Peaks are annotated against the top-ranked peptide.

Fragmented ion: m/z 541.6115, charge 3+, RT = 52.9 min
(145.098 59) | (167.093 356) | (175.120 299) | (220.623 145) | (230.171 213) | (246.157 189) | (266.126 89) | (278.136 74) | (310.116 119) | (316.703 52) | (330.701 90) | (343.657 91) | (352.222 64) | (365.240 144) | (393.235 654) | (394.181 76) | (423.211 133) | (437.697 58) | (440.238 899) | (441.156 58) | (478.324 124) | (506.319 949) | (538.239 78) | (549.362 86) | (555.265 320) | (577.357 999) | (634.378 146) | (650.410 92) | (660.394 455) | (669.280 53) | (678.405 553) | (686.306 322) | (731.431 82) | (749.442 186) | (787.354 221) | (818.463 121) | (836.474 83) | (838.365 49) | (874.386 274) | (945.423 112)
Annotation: {"175.120": "y1+", "246.157": "y2+", "440.238": "y3+", "220.623": "y3++", "555.265": "y4+", "278.136": "y4++", "686.306": "y5+", "343.657": "y5++", "787.354": "y6+", "394.181": "y6++", "874.386": "y7+", "437.697": "y7++", "945.423": "y8+", "393.235": "b1+", "506.319": "b2+", "577.357": "b3+", "678.405": "b4+", "749.442": "b5+", "836.474": "b6+", "423.211": "y3-NH3+", "538.239": "y4-NH3+", "669.280": "y5-NH3+", "660.394": "b4-H2O+", "731.431": "b5-H2O+", "818.463": "b6-H2O+", "365.240": "a1+", "478.324": "a2+", "549.362": "a3+", "650.410": "a4+", "266.126": "internal H(+57.02)A", "310.116": "internal DH(+57.02)", "441.156": "internal MDH(+57.02)", "230.171": "cleaved tag"}
Proposed sequence: (+229.16)-YLATASTMDH(+57.02)AR, probable
PTMs: a TMT 6/10/11-plex tag on the N-terminus and carbamidomethylation on H10
Theoretical neutral mass: 1621.8085 Da
Error: +2.5 ppm
Backbone bonds with an ion: 11 of 11
Species: Mus musculus

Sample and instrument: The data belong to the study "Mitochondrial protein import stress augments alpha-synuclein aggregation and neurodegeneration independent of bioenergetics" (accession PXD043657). The biological source of the sample is Mus musculus. Sample conditions: material: spinal cord, Triton X-100 insoluble fraction; extract: 0.5% Triton X-100 insoluble fraction. Proteins were proteolysed with trypsin. Which instrument? Orbitrap Fusion Lumos.